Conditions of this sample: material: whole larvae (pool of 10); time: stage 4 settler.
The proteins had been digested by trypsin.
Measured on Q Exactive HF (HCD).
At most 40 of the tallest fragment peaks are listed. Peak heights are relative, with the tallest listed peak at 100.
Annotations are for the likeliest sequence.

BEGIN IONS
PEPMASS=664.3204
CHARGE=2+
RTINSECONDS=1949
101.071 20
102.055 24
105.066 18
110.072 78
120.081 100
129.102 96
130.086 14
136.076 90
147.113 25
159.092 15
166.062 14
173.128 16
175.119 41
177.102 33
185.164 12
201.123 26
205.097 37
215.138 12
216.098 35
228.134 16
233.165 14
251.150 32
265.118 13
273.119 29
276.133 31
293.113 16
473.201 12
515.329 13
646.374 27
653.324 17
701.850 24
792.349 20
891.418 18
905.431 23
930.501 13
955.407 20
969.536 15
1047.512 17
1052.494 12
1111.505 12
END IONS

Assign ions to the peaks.
* 147.113 = y1 +K
* 792.349 = y6
* 905.431 = y7 +L
* 1052.494 = y8 +F
* 205.097 = b2 +GF
* 276.133 = b3 +A
* 129.102 = y1-H2O
* 130.086 = y1-NH3
* 177.102 = a2
* 265.118 = internal-EY-CO
* 293.113 = internal-EY
* 102.055 = imm E
* 110.072 = imm H
* 120.081 = imm F
* 136.076 = imm Y

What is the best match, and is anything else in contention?
1. GFAFLEYESHK (confidence 99%)

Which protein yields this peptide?
RRM domain-containing protein (pdam_00018920, A0A3M6TC05, Pocillopora damicornis), residues 271 to 281 (not unique: other genes encoding it, 1).

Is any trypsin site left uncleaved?
No site was missed.